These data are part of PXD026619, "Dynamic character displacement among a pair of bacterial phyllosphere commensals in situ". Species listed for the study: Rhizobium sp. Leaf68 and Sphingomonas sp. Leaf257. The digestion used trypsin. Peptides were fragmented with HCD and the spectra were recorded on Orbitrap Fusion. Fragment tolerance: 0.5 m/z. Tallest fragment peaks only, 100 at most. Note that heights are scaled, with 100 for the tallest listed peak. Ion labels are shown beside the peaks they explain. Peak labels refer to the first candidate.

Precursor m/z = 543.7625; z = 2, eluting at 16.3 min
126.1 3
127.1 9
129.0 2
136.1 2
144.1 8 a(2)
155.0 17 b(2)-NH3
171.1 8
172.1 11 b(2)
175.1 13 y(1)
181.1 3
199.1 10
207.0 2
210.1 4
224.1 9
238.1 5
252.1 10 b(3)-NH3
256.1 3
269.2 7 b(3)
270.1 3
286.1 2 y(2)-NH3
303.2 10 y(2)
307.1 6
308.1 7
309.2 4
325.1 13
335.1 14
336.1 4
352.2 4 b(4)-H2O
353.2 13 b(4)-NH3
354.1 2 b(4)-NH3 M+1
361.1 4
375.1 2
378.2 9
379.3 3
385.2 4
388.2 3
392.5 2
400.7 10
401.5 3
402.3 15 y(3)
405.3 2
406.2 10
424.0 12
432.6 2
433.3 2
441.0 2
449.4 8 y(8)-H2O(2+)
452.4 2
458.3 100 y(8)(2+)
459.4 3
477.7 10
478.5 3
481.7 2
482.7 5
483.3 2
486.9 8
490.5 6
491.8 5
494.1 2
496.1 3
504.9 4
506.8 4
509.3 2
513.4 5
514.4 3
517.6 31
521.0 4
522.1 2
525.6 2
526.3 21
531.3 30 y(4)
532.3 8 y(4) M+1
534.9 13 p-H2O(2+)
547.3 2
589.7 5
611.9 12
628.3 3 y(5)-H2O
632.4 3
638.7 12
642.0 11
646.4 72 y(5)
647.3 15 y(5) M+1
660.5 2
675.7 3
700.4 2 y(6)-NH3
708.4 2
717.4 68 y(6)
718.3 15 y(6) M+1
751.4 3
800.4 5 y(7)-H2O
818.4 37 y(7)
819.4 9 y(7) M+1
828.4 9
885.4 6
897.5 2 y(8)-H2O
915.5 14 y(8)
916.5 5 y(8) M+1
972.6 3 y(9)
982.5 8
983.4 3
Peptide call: NGPTADEVQR
Probability: 0.99
Also possible: none close
Elemental formula: C43H71N15O18; Intensity explained: 57%; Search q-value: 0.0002; Measured neutral mass: 1085.510 Da; Order taken from the database: none